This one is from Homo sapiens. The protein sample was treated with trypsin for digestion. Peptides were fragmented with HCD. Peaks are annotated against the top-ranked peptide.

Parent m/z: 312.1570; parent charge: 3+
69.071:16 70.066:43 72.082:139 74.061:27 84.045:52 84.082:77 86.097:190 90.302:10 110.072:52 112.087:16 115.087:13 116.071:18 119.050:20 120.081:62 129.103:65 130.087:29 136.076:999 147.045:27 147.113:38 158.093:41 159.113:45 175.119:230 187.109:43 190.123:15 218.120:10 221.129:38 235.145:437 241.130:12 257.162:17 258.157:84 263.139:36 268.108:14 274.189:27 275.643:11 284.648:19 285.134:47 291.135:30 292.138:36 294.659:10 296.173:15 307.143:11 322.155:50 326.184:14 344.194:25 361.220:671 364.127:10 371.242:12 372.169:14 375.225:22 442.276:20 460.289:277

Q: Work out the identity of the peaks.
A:
m/z 84.05: immonium Q-17
m/z 86.10: immonium L/I
m/z 110.07: immonium H
m/z 112.09: immonium R-17
m/z 120.08: immonium F
m/z 158.09: y1-17
m/z 175.12: y1
m/z 218.12: y3^2
m/z 258.16: y2-64
m/z 285.13: b2
m/z 322.16: y2
m/z 371.24: y3-64
m/z 372.17: b3

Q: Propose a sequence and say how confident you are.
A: FHSQLM[Oxidation]R
Est. probability: 0.95
Next best: none close

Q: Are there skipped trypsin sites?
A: Missed cleavages: none.

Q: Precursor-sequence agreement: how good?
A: The error is +0.1 ppm, given a calculated m/z of 312.1570.

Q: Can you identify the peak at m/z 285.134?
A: m/z 285.134 represents b2, namely the first 2 residues (FH), charge 1+.

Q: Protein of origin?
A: Signal recognition particle 9 kDa protein (SRP9, P49458), residues 65 to 71.